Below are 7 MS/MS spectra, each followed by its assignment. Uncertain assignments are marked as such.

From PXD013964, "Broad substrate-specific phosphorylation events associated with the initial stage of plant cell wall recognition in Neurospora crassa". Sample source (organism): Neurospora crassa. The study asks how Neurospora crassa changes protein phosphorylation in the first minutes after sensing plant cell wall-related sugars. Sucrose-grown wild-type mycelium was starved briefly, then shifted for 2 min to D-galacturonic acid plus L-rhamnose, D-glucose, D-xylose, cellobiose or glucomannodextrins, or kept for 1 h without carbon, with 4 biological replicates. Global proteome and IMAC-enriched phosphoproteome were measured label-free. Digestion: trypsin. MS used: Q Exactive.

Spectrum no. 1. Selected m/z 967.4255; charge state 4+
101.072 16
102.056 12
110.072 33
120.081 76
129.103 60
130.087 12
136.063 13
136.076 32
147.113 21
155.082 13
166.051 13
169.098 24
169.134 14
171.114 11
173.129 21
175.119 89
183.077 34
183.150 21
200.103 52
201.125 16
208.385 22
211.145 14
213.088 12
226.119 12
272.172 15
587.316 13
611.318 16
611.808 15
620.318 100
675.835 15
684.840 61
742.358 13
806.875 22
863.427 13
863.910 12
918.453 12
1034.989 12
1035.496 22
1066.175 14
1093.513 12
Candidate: AQNGS[Phospho]DGTNYTRHSLDTNQIEDEPPMGGGRPSIDR isolated at M+1 - doubtful, 25%; alternatively AQNGSDGTNYTRHS[Phospho]LDTNQIEDEPPMGGGRPSIDR isolated at M+1 - doubtful, 20%; alternatively AQNGSDGT[Phospho]NYTRHSLDTNQIEDEPPMGGGRPSIDR isolated at M+1 - doubtful, 15%; alternatively AQNGSDGTNYT[Phospho]RHSLDTNQIEDEPPMGGGRPSIDR isolated at M+1 - doubtful, 10%
Precursor neutral mass: 3865.673 Da (M+1 peak)
Peak assignments (top candidate): y12^2 = 620.32, y1 = 175.12, y13^2 = 684.84, b2 = 200.10, b2-NH3 = 183.08, Imm-H = 110.07, Imm-Y = 136.08, y19^2 M+1 = 1035.50, y15^2 = 806.88, int SL-CO = 173.13, Imm-Q = 101.07, int SL = 201.13, y12-H2O^2 = 611.32, y13-H2O^2 = 675.84, y12-NH3^2 = 611.81, y5 = 587.32, y14^2 = 742.36, y16^2 = 863.43, y19^2 = 1034.99, Imm-E = 102.06

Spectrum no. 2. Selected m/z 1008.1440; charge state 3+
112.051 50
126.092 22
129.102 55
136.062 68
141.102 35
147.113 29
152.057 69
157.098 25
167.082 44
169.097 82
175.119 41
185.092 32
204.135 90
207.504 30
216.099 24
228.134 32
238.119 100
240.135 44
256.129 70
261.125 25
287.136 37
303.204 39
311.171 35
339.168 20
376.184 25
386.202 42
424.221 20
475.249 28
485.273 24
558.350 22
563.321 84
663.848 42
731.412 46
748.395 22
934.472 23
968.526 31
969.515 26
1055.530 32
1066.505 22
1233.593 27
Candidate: PSATTAS[Phospho]TNGANGASASPAPGNLSANDNIRR isolated at M+2 - doubtful, 20%; alternatively PSATTAST[Phospho]N[Deamidated]GANGASASPAPGNLSANDNIRR isolated at M+1 - doubtful, 15%; alternatively PSATTAST[Phospho]NGANGASASPAPGNLSANDNIRR isolated at M+2 - doubtful, 10%; alternatively PSATT[Phospho]ASTNGANGASASPAPGNLSANDNIRR isolated at M+2 - doubtful, 5%
Precursor neutral mass: 3021.410 Da (M+2 peak)
Peak assignments (top candidate): b3-H2O = 238.12, b3 = 256.13, b2-H2O = 167.08, int NLSA = 386.20, y12^2 = 663.85, y1 = 175.12, int GASA = 287.14, a3 = 228.13, b2 = 185.09, y22^2 = 1055.53, a2 = 157.10, int GAS = 216.10, y19^2 = 934.47, y4 = 558.35, b4-H2O = 339.17

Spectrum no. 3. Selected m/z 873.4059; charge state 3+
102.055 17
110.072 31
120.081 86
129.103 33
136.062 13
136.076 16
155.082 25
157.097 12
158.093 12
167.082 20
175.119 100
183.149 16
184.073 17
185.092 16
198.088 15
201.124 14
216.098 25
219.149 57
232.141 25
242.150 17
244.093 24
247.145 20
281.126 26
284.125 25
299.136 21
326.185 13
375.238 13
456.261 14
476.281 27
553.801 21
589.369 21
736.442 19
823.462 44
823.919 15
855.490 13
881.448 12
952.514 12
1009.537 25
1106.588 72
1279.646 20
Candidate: FVGGDQLGS[Phospho]TGNPSNPGESFLTSIR isolated at M+1 - doubtful, 35%; alternatively FVGGDQLGSTGNPS[Phospho]NPGESFLTSIR isolated at M+1 - doubtful, 35%; alternatively FVGGDQLGST[Phospho]GNPSNPGESFLTSIR isolated at M+1 - doubtful, 20%
Precursor neutral mass: 2617.196 Da (M+1 peak)
Peak assignments (top candidate): y1 = 175.12, Imm-F = 120.08, y10 = 1106.59, a2 = 219.15, y7 = 823.46, int VG-CO = 129.10, y4 = 476.28, int NPS-H2O = 281.13, int PG = 155.08, y9 = 1009.54, int DQ-CO = 216.10, int PGE = 284.13, int DQ = 244.09, int NPS = 299.14, y10^2 = 553.80, y5 = 589.37, int PS-H2O = 167.08, b2 = 247.15, y6 = 736.44, Imm-E = 102.06, int QL = 242.15, int PS = 185.09, int SI = 201.12, y3 = 375.24, int VG = 157.10, y1-NH3 = 158.09, y8 = 952.51

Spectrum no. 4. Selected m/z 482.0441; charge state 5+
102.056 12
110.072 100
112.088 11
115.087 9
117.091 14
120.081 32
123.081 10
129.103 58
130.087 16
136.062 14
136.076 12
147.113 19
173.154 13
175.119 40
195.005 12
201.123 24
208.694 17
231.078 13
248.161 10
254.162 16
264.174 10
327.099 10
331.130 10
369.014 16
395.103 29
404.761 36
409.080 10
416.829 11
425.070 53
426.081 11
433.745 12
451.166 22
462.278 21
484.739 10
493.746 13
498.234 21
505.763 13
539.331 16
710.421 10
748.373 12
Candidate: ERPDLHHTLS[Phospho]SEDLRPPAVR isolated at M+1 - doubtful, 30%; alternatively ERPDLHHTLSS[Phospho]EDLRPPAVR isolated at M+1 - doubtful, 30%; alternatively ERPDLHHT[Phospho]LSSEDLRPPAVR isolated at M+1 - doubtful, 25%
Precursor neutral mass: 2405.184 Da (M+1 peak)
Peak assignments (top candidate): Imm-H = 110.07, y1 = 175.12, y7^2 = 404.76, y8^2 = 462.28, b4 = 498.23, y5 = 539.33, b8^2 = 493.75, b6 = 748.37, a1 = 102.06, Imm-R-NH3 = 112.09, b8-H2O^2 = 484.74

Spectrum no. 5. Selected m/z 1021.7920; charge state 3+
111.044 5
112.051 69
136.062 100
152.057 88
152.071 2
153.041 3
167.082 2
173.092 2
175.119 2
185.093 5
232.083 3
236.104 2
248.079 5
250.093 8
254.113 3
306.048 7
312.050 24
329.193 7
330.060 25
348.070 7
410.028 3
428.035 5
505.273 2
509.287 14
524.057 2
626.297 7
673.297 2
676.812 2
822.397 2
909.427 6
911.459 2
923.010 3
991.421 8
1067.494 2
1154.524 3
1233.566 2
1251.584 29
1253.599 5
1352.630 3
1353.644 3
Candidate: ATRPT[Phospho]PTADPSSTTSSATPSGTSSTEAASTR isolated at M+2 - tentative, 45%; alternatively ATRPTPTADPS[Phospho]STTSSATPSGTSSTEAASTR isolated at M+2 - doubtful, 10%; alternatively ATRPTPTADPSSTTS[Phospho]SATPSGTSSTEAASTR isolated at M+2 - doubtful, 10%; alternatively ATRPTPTADPSSTTSS[Phospho]ATPSGTSSTEAASTR isolated at M+2 - doubtful, 5%
Precursor neutral mass: 3062.354 Da (M+2 peak)
Peak assignments (top candidate): y13 = 1251.58, b5-H3PO4 = 509.29, b9 = 991.42, y13^2 = 626.30, b3 = 329.19, y9 = 909.43, y14 M+1 = 1353.64, y14 = 1352.63, y12 = 1154.52, y1 = 175.12, y8 = 822.40, y13-H2O = 1233.57, y11 = 1067.49, y5 = 505.27, b2 = 173.09, b13-H2O^2 = 673.30, y14^2 = 676.81

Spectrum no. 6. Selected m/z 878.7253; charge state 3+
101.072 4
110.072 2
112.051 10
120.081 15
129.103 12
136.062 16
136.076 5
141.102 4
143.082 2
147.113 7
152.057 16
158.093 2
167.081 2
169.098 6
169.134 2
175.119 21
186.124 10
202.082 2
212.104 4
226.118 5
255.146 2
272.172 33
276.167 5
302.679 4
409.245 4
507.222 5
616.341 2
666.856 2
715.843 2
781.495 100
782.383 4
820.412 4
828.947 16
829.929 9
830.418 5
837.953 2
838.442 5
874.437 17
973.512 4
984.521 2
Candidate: RASGGTTGSTAGGFNS[Phospho]GNVGSNGSSLPR isolated at M+1 - doubtful, 15%; alternatively RAS[Phospho]GGTTGSTAGGFNSGNVGSNGSSLPR isolated at M+1 - doubtful, 10%; alternatively RASGGTTGS[Phospho]TAGGFNSGNVGSNGSSLPR isolated at M+1 - doubtful, 10%; alternatively RASGGT[Phospho]TGSTAGGFNSGNVGSNGSSLPR isolated at M+1 - doubtful, 5%
Precursor neutral mass: 2633.154 Da (M+1 peak)
Peak assignments (top candidate): y2 = 272.17, y1 = 175.12, y9 = 874.44, Imm-F = 120.08, y10 = 973.51, b3^2 = 158.09, int SGG = 202.08, y6 = 616.34, y2-NH3 = 255.15

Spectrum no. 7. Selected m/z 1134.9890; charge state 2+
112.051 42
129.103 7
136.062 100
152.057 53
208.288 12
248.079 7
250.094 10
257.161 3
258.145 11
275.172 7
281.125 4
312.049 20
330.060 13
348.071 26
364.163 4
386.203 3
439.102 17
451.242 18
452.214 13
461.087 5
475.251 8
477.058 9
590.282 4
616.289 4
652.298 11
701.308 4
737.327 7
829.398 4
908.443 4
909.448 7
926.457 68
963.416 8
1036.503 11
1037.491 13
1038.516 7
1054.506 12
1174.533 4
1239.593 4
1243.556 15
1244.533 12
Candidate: S[Phospho]PNPEHGASAPTDPPAADAEQK isolated at M+2 - leaning, 80%; alternatively SPNPEHGAS[Phospho]APTDPPAADAEQK isolated at M+2 - doubtful, 10%
Precursor neutral mass: 2267.963 Da (M+2 peak)
Peak assignments (top candidate): y9 = 926.46, b13-H3PO4 = 1243.56, int PPAAD = 452.21, y2-NH3 = 258.15, y4 = 475.25, y9-NH3 = 909.45, y2 = 275.17, y1-H2O = 129.10, b3-H3PO4 = 281.13, b7-H3PO4 = 701.31, y5 = 590.28, y8 = 829.40, int PEH = 364.16, y12 = 1239.59, y9-H2O = 908.44, y2-H2O = 257.16, y3-H2O = 386.20